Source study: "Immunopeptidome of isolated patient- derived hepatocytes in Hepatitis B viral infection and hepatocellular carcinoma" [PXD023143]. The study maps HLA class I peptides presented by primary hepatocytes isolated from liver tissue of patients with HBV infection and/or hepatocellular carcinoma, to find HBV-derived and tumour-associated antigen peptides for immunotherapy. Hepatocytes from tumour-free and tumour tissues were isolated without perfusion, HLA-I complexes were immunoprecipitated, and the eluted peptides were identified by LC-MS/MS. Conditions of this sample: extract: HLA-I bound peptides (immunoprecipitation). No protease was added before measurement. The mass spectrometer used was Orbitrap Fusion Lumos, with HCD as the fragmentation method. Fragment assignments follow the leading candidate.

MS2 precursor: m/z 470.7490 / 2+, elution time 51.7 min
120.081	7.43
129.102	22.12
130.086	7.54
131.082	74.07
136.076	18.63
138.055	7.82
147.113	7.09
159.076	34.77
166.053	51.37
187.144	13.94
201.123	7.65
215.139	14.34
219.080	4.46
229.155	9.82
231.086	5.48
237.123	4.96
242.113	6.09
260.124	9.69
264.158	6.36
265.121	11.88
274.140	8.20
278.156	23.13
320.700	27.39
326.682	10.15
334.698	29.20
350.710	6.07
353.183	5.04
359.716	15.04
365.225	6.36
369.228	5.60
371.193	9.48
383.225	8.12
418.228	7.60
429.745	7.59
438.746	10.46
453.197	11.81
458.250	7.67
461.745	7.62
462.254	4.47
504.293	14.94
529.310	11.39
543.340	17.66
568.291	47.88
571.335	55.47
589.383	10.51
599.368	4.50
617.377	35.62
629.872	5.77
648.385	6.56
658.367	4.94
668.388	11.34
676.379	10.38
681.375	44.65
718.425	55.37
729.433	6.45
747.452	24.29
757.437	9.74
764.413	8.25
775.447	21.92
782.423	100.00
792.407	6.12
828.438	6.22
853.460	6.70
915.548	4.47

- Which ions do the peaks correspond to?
  166.05 -> y1+ +M[Oxidation], 265.12 -> y2+ +V, 568.29 -> y4+ +RF, 681.38 -> y5+ +I, 782.42 -> y6+ +T, 853.46 -> y7+ +A, 159.08 -> b2+ +SA, 260.12 -> b3+ +T, 529.31 -> b5+ +IR, 676.38 -> b6+ +F, 775.45 -> b7+ +V, 201.12 -> y2-CH4SO+, 504.29 -> y4-CH4SO+, 617.38 -> y5-CH4SO+, 718.43 -> y6-CH4SO+, 764.41 -> y6-H2O+, 418.23 -> y7-H2O++, 242.11 -> b3-H2O+, 658.37 -> b6-H2O+, 757.44 -> b7-H2O+, 131.08 -> a2+, 648.39 -> a6+, 747.45 -> a7+, 461.75 -> parent-H2O++, 187.14 -> int(TI-CO), 215.14 -> int(TI), 120.08 -> immonium F

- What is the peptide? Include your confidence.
  SATIRFVM[Oxidation], secure